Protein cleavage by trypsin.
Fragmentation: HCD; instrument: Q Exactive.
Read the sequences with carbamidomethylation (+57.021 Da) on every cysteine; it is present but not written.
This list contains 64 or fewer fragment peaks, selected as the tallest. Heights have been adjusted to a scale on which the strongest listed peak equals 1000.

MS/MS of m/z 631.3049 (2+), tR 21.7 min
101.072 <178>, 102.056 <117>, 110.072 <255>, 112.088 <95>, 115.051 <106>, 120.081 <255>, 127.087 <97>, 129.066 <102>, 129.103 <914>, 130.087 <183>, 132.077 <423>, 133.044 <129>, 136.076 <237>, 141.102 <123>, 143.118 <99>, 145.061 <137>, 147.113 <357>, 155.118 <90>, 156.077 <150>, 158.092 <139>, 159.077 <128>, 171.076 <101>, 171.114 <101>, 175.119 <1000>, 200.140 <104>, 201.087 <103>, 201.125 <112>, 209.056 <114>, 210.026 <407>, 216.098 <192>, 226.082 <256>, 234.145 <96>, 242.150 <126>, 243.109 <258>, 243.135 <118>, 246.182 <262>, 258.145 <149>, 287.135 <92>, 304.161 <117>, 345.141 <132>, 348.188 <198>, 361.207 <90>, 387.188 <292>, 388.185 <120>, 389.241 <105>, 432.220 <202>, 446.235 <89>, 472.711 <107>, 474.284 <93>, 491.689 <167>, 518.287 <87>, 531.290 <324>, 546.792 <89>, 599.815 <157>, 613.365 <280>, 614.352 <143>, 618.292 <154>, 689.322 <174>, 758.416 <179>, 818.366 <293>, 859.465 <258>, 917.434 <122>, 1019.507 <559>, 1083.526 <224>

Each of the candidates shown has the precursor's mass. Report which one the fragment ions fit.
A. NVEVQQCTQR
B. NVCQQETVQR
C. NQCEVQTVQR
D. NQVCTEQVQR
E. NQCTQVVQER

Candidate E. Matched fragment ions of the b and y series: 1 for A, 1 for B, 4 for C, 3 for D and 7 for E.

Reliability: secure
Annotated peaks: y1 175.119, y2 304.161, y3 432.220, y4 531.290, y6 758.416, y7 859.465, b2 243.109, y1-NH3 158.092, y2-NH3 287.135, b2-NH3 226.082, imm Q 101.072, imm E 102.056, imm R-NH3 112.088, imm C(cam) 133.044